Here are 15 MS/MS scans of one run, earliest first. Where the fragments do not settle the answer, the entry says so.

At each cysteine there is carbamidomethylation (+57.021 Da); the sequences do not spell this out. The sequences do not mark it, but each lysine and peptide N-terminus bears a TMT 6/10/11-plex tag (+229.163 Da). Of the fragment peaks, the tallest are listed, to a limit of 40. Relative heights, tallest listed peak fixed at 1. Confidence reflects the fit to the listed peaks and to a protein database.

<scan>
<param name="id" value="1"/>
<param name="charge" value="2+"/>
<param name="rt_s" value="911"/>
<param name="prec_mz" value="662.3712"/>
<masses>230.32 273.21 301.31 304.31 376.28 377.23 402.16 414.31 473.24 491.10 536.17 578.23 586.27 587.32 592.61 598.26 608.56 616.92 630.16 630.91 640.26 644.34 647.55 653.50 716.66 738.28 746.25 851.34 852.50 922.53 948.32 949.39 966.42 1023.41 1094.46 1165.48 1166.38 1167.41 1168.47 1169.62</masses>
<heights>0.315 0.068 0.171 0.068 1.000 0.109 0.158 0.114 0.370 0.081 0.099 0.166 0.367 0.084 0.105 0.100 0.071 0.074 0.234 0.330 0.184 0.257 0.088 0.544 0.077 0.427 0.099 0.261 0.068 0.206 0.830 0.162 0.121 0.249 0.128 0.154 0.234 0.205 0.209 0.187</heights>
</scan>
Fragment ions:
376.28  y1+ +K
491.10  y2+ +D
578.23  y3+ +S
738.28  y4+ +C
851.34  y5+ +I
922.53  y6+ +A
1023.41  y7+ +T
301.31  b1+ +A
402.16  b2+ +T
473.24  b3+ +A
586.27  b4+ +I
746.25  b5+ +C
948.32  b7+ +SD
273.21  a1+
653.50  prec-H2O++
377.23  y1+ 13C
587.32  b4+ 13C
852.50  y5+ 13C
949.39  b7+ 13C
Candidate: ATAICSDK (confidence 0.99)

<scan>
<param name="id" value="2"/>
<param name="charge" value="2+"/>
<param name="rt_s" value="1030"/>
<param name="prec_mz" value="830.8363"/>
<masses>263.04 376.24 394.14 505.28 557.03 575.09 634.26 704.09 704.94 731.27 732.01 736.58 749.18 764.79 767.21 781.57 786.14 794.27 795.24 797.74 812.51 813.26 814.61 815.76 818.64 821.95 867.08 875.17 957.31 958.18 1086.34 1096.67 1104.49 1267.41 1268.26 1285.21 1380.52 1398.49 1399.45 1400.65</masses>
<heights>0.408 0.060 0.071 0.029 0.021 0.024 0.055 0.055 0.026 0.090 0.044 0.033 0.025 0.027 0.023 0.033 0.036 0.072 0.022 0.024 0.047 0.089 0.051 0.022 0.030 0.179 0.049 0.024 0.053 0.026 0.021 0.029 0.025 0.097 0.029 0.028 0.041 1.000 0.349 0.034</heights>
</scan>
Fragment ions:
263.04  y2+ +PM(ox)
394.14  y3+ +M
557.03  y4+ +Y
786.14  y7+ +GGD
731.27  b4+
1104.49  b9+
1267.41  b10+ +Y
1398.49  b11+ +M
1086.34  b9-H2O+
1380.52  b11-H2O+
821.95  prec-H2O++
1268.26  b10+ 13C
1399.45  b11+ 13C
Candidate: EDQEGSGGDYMPM(ox) (confidence 0.75)

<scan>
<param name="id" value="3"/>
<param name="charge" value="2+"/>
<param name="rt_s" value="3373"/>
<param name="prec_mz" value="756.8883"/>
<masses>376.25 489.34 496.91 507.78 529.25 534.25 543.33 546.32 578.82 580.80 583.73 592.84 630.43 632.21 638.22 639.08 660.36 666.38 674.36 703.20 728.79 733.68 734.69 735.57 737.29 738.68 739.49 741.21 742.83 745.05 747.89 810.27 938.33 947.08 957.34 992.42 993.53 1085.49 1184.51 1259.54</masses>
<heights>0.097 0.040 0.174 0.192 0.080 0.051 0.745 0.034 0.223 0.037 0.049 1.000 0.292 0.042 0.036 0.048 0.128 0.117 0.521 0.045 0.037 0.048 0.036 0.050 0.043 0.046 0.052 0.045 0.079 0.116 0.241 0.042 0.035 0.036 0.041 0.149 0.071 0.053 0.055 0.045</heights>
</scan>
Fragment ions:
703.20  y6+
529.25  b3+ +EIG
666.38  b4+ +H
810.27  b6+ +GS
957.34  b7+ +F
507.78  b8++ +G
1085.49  b9+ +A
543.33  b9++
1184.51  b10+ +V
592.84  b10++
674.36  b11++ +Y
638.22  a4+
747.89  prec-H2O++
Candidate: EIGHGSFGAVYF (confidence 0.99)

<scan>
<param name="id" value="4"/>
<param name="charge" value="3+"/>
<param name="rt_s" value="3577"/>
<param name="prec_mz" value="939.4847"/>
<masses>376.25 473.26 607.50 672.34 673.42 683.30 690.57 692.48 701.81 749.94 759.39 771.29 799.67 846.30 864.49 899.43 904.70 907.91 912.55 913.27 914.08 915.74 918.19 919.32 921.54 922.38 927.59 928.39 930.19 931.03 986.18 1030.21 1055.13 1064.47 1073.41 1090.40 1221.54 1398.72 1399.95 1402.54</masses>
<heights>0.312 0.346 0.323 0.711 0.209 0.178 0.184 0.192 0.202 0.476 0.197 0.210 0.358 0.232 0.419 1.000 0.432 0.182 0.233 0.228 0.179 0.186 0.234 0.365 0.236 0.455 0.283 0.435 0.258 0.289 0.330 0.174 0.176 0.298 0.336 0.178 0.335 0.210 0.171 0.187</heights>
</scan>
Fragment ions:
376.25  y1+ +K
672.34  y4+ +PAQ
759.39  y5+ +S
846.30  y6+ +S
1090.40  y8+ +ED
607.50  b9++
692.48  b11++ +LG
749.94  b12++ +D
799.67  b13++ +V
928.39  b15++ +EE
986.18  b16++ +D
1073.41  b18++ +SS
1221.54  b21++ +PAQ
683.30  b11-H2O++
673.42  y4+ 13C
Candidate: FPISSHLSDLGDVEEDSSPAQK (confidence 0.90)

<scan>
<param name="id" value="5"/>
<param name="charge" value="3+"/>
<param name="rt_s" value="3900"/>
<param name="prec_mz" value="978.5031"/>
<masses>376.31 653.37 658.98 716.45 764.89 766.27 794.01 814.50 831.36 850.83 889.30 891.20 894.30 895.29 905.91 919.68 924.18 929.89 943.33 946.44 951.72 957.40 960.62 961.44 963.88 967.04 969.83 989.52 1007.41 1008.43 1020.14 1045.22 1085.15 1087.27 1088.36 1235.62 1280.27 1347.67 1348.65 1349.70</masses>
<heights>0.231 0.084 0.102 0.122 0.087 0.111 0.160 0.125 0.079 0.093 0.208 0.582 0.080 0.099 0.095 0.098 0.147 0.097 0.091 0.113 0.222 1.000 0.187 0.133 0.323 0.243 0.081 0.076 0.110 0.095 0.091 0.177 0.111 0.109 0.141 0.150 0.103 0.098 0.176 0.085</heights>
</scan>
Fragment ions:
376.31  y1+ +K
766.27  y5+
894.30  y6+ +Q
1007.41  y7+ +I
658.98  y10++ +THA
716.45  y11++ +D
764.89  y12++ +P
889.30  b6+
1347.67  b10+
963.88  b16++
1020.14  b17++ +I
989.52  y7-H2O+
Candidate: CLAAEDVVFIGPDTHAIQAM(ox)GDK as its M+1 isotope (confidence 0.80)

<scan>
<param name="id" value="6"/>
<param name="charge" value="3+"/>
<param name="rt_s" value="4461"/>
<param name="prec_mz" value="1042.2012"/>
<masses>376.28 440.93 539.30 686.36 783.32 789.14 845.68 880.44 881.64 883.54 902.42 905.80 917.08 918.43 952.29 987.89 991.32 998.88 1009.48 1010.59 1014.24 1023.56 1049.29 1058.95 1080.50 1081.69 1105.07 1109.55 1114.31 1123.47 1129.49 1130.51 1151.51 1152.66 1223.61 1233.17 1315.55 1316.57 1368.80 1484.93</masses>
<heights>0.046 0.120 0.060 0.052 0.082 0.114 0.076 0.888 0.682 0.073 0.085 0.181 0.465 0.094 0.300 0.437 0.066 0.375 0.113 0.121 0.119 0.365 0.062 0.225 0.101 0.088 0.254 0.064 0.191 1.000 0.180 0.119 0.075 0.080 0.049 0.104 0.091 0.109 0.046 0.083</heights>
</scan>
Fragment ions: nothing assigned
Candidate: no peptide assigned

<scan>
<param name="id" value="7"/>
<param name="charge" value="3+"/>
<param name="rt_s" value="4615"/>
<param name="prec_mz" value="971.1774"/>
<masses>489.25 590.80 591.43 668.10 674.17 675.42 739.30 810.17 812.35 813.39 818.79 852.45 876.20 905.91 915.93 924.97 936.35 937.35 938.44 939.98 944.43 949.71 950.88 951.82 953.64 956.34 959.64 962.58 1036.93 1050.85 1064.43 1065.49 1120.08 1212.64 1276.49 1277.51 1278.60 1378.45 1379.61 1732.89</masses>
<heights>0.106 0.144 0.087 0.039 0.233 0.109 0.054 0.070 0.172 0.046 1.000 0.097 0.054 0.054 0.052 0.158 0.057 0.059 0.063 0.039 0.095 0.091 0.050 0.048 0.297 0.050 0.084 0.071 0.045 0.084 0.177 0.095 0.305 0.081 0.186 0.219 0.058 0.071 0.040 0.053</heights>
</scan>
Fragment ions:
489.25  y5+
812.35  y8+ +PPE
590.80  y11++ +IVR
818.79  y15++
876.20  y16++ +N(deam)
924.97  y17++ +P
1120.08  y21++
674.17  b5+
1064.43  b9+
1276.49  b11+ +PN(deam)
1050.85  b18++
1732.89  y16-H2O+
937.35  a8+
813.39  y8+ 13C
1065.49  b9+ 13C
Candidate: NASGDSGFVPN(deam)NILDIVRPPESGLGR (confidence 0.70) or NASGDSGFVPNN(deam)ILDIVRPPESGLGR (confidence 0.15)
Localization is not certain.

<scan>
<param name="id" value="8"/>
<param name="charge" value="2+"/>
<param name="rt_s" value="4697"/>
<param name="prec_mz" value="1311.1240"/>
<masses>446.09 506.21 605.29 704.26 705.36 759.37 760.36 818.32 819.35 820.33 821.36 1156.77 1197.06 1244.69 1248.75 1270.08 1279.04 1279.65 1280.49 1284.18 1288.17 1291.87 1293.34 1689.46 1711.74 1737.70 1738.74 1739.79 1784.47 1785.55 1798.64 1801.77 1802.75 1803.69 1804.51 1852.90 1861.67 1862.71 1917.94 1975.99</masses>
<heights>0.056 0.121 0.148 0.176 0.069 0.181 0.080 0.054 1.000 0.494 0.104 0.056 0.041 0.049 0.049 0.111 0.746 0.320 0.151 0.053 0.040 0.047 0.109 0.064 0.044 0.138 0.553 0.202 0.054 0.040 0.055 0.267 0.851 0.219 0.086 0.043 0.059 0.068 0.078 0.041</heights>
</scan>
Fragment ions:
446.09  y4+
759.37  y7+ +ISL
1801.77  y15+
506.21  b2+ +IY
605.29  b3+ +V
704.26  b4+ +V
819.35  b5+ +D
1279.65  b9+
1861.67  b13+
705.36  b4+ 13C
760.36  y7+ 13C
820.33  b5+ 13C
1280.49  b9+ 13C
1862.71  b13+ 13C
Candidate: IYVVDPFSECCM(ox)DISLSPSR as its M+1 isotope (confidence 0.90)

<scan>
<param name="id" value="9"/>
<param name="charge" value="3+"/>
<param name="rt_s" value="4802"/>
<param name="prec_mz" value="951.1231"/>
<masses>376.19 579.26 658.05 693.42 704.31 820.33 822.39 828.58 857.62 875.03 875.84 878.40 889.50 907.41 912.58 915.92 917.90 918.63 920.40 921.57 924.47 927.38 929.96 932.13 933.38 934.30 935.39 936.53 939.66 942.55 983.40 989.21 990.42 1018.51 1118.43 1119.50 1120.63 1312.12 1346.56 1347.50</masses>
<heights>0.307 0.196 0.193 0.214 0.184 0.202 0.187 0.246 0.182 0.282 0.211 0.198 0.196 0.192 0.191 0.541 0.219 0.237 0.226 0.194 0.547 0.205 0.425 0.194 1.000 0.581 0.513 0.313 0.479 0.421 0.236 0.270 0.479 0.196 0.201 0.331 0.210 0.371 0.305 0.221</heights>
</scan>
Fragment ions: nothing assigned
Candidate: no peptide assigned

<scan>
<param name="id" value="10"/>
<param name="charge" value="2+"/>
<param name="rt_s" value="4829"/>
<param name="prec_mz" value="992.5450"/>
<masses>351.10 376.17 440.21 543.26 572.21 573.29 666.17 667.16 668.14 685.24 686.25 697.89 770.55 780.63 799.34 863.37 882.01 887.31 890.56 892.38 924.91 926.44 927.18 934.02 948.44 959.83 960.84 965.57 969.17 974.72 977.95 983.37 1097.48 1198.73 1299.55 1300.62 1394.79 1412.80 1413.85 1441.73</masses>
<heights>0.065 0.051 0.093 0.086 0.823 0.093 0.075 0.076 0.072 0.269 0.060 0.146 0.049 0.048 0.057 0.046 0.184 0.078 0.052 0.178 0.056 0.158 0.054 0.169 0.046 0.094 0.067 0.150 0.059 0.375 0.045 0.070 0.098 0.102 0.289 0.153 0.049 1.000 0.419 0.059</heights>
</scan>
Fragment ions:
572.21  y6+
685.24  y7+ +L
887.31  y9+ +TT
1441.73  y14+
543.26  b3+ +LSL
1097.48  b8+
1198.73  b9+ +T
1299.55  b10+ +T
1412.80  b11+ +L
1394.79  b11-H2O+
573.29  y6+ 13C
686.25  y7+ 13C
1300.62  b10+ 13C
1413.85  b11+ 13C
Candidate: LSLPDNDLTTLPASIAN (confidence 0.90)

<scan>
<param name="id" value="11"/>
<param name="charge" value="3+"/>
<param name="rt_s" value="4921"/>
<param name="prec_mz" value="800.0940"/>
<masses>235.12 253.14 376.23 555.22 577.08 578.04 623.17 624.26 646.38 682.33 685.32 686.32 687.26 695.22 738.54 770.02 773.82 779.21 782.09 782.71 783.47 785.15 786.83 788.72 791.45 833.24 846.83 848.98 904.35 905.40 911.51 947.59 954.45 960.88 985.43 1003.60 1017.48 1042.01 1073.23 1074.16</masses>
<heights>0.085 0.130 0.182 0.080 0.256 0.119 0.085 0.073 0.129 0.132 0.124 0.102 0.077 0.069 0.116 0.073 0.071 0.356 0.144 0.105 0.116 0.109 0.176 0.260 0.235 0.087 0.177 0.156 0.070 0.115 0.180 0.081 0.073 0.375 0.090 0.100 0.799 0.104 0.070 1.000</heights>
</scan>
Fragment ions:
253.14  y2+ +PH
623.17  y11++
783.47  y14++ +HAL
833.24  b5+
646.38  b9++
682.33  b10++ +A
738.54  b11++ +L
846.83  b13++ +TD
960.88  b15++ +EV
1017.48  b16++ +I
235.12  y2-H2O+
905.40  y8-H2O+
555.22  y15-H2O+++
Candidate: M(ox)EIVDHALHALTDEVIIPH (confidence 0.95)

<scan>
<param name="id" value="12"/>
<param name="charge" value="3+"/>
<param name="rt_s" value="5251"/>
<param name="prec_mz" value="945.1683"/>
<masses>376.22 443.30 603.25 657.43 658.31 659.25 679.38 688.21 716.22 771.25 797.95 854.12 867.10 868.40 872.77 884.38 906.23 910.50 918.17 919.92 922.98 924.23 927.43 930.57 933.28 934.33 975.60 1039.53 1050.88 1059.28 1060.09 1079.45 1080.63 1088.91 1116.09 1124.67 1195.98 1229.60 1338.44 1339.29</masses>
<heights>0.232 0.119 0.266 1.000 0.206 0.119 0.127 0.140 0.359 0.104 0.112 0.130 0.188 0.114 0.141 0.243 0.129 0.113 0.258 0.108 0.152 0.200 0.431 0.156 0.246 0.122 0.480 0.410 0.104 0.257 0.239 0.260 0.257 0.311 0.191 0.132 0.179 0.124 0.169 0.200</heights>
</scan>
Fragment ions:
376.22  y1+ +K
657.43  y4+ +PAL
884.38  y6+ +QV
1116.09  y18++
1195.98  y19++ +C
443.30  b2+ +NV
603.25  b3+ +C
716.22  b4+ +L
910.50  b6+ +PP
975.60  b15++
1088.91  b17++ +QV
1229.60  b20++ +PAL
1039.53  b7+ or b16++
658.31  y4+ 13C
Candidate: NVCLPPEMEVALTEDQVPALK with a sodium ion in place of a proton (+21.982 Da) (unlocalised) (confidence 0.40)

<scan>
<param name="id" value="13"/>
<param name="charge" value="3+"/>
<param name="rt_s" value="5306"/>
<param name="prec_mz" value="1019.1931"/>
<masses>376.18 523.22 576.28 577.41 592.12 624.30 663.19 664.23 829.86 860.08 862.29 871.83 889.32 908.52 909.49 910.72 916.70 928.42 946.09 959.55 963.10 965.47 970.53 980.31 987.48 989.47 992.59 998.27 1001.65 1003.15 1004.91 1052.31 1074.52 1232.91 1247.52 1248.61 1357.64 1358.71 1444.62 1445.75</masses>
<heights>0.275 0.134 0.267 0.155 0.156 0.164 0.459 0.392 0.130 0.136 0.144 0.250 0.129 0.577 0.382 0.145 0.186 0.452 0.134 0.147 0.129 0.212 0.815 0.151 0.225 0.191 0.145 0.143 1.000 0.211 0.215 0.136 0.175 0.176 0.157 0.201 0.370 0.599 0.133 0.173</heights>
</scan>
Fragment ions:
663.19  y6+
908.52  y9+ +GST
965.47  y10+ +G
1052.31  y11+ +S
1074.52  b19++
1247.52  b23++
1001.65  y20++ or b17++
909.49  y9+ 13C
Candidate: HPEPAPPPSRSSPELPPSGGSTTSGSRR as its M+1 isotope (confidence 0.60)

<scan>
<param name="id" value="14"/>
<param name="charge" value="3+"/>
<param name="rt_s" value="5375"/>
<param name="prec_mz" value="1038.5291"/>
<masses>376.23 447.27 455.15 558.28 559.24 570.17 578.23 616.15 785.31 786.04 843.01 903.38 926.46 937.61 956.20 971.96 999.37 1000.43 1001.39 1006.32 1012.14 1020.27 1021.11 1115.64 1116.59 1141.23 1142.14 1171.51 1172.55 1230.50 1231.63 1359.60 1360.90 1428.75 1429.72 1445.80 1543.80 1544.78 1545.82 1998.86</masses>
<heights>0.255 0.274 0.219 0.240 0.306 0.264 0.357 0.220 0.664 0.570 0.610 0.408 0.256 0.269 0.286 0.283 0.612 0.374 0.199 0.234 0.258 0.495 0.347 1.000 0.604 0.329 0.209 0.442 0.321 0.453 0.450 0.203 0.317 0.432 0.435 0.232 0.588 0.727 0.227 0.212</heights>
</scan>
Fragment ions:
376.23  y1+ +K
447.27  y2+ +A
578.23  y3+ +M
903.38  y6+ +PEV
1115.64  y8+ +PD
558.28  y8++
1230.50  y9+ +D
616.15  y9++
1359.60  y10+ +E
843.01  y13++ +DPI
971.96  y15++ +WA
1171.51  b9+
1428.75  b11+ +WA
1543.80  b12+ +D
999.37  b16++
926.46  b7-NH3+
785.31  b5+ or y12++
1116.59  y8+ 13C
1172.55  b9+ 13C
1429.72  b11+ 13C
Candidate: VWGNVGTVEWADPIEDPDPEVMAK as its M+1 isotope (confidence 0.85)

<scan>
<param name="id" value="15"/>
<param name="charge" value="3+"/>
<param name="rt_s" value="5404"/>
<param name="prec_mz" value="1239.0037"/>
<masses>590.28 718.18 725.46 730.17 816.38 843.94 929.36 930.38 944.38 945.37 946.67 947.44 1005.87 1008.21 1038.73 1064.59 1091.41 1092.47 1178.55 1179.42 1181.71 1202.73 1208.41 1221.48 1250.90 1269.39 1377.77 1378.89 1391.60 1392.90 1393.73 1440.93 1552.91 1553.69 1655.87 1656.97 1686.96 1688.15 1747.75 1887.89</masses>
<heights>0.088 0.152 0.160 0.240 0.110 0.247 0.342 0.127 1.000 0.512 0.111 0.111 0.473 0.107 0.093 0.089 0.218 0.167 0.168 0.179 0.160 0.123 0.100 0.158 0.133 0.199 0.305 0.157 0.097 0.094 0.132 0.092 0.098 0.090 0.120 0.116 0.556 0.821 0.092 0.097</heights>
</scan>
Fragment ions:
590.28  y3+ +LTK
718.18  y5+ +GA
944.38  y7+ +PE
1091.41  y8+ +F
1178.55  y9+ +S
1377.77  y11+ +QA
1686.96  y14+ +PLV
843.94  y14++
1393.73  y26++
816.38  b5+
929.36  b6+ +I
1269.39  b10+
1552.91  b13+ +GIL
1005.87  b18-H2O++
930.38  b6+ 13C
945.37  y7+ 13C
1092.47  y8+ 13C
1378.89  y11+ 13C
Candidate: QESNQIGPEGGILSSTTVPLVQASFPEGALTK as its M+1 isotope (confidence 0.50) or QESN(deam)QIGPEGGILSSTTVPLVQASFPEGALTK (confidence 0.15) or Q(deam)ESNQIGPEGGILSSTTVPLVQASFPEGALTK (confidence 0.10) or QESNQ(deam)IGPEGGILSSTTVPLVQASFPEGALTK (confidence 0.05)

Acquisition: The sample derives from Homo sapiens. The study maps proteins near the angiotensin II type 1 receptor (AT1R) after stimulation with six ligands of different bias (full agonist, partial agonist, G protein-biased and beta-arrestin-biased agonists) at 90 s, 10 min and 60 min, using APEX peroxidase proximity labeling in receptor-overexpressing cells. Biotinylated proteins were enriched and quantified by multiplexed TMT proteomics, with four independent experiments per time point. Sample conditions: material: cells (streptavidin-enriched proximity-labeled proteins); genotype: doxycycline-inducible AT1R-APEX overexpression; extract: biotin-streptavidin enrichment; method: TMT multiplexed labeling, Orbitrap. The sample was digested using trypsin. MS/MS fragmentation: CID. Fragment m/z values are accurate only to about 0.5.